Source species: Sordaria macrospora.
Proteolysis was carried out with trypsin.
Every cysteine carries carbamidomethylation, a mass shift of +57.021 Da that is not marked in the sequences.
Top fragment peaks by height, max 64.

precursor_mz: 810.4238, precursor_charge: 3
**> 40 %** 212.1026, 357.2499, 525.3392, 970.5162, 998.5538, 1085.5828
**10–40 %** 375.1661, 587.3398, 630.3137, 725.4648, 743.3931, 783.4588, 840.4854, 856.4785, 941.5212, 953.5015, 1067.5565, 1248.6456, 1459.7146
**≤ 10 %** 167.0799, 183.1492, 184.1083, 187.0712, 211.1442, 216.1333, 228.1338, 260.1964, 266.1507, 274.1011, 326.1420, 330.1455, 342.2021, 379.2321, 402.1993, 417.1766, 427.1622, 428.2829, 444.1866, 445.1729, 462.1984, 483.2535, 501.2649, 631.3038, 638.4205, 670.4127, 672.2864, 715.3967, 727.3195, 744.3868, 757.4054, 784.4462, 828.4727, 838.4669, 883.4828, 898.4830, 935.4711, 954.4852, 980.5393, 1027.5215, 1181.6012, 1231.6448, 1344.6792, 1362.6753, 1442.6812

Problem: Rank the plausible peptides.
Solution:
1. DASKVELLNPNYSGTDSIPAPIK - 99%

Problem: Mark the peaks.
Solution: 260.1964 [y2], 357.2499 [y3], 428.2829 [y4], 525.3392 [y5], 638.4205 [y6], 725.4648 [y7], 840.4854 [y8], 941.5212 [y9], 998.5538 [y10], 1085.5828 [y11], 1248.6456 [y12], 1362.6753 [y13], 1459.7146 [y14], 187.0712 [b2], 274.1011 [b3], 402.1993 [b4], 501.2649 [b5], 630.3137 [b6], 743.3931 [b7], 856.4785 [b8], 970.5162 [b9], 1067.5565 [b10], 1181.6012 [b11], 1344.6792 [b12], 980.5393 [y10-H2O], 1231.6448 [y12-NH3], 483.2535 [b5-H2O], 838.4669 [b8-H2O], 953.5015 [b9-NH3], 715.3967 [a7], 183.1492 [int. IP-CO], 184.1083 [int. NP-CO], 211.1442 [int. IP], 212.1026 [int. NP], 216.1333 [int. SK], 228.1338 [int. LN], 266.1507 [int. PAP], 342.2021 [int. VEL], 375.1661 [int. PNY], 379.2321 [int. IPAP], 462.1984 [int. PNYS]
Probably co-isolated: EAAGEDVEMEDEVEDPVPELTK (3+, m/z 811.03): 587.3398 [y5], 672.2864 [b7], 783.4588 [y7], 898.4830 [y8]